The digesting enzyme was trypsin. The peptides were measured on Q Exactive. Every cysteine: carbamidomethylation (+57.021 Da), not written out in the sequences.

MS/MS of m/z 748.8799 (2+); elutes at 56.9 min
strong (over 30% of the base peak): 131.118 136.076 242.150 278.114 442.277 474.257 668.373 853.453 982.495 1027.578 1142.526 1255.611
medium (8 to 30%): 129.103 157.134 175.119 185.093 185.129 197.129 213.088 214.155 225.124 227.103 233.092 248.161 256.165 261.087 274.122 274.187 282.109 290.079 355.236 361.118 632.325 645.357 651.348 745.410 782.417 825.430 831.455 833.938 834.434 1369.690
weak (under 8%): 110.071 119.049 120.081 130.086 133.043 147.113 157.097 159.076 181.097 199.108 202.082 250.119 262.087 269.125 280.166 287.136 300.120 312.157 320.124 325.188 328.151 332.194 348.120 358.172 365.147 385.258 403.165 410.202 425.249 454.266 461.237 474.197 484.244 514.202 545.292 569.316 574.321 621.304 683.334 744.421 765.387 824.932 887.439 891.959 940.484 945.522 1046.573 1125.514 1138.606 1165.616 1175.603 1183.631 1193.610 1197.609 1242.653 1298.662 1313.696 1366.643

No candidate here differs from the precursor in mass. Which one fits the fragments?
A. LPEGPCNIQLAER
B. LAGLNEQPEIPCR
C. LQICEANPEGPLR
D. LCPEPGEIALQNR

C fits best. Number of matched b and y ions: 2 for A, 7 for B, 11 for C and 2 for D.

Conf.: 99%
Peak assignments: imm. C(cam) 133.043 | y1 175.119 | int PE-CO 199.108 | a2 214.155 | b2-NH3 225.124 | int PE 227.103 | b2 242.150 | int CE-CO 262.087 | int IC 274.122 | int CE 290.079 | b3 355.236 | int CEA 361.118 | y3 385.258 | int ICE 403.165 | y4-NH3 425.249 | y4 442.277 | y6-NH3 651.348 | y6 668.373 | y12-H2O(2+) 683.334 | y7-NH3 765.387 | y7 782.417 | y8 853.453 | y9 982.495 | y10 1142.526 | y11 1255.611 | y12-NH3 1366.643
Likely also present: YNSPDPTVADHTSILSAPETK, 3+, precursor 748.37. Ions: y1 147.113 | y2 248.161 | b2 278.114 | b3 365.147 | y4 474.257 | y5 545.292 | y6 632.325 | y7 745.410 | y9 945.522 | y10 1046.573 | y11 1183.631 | y12 1298.662 | y13 1369.690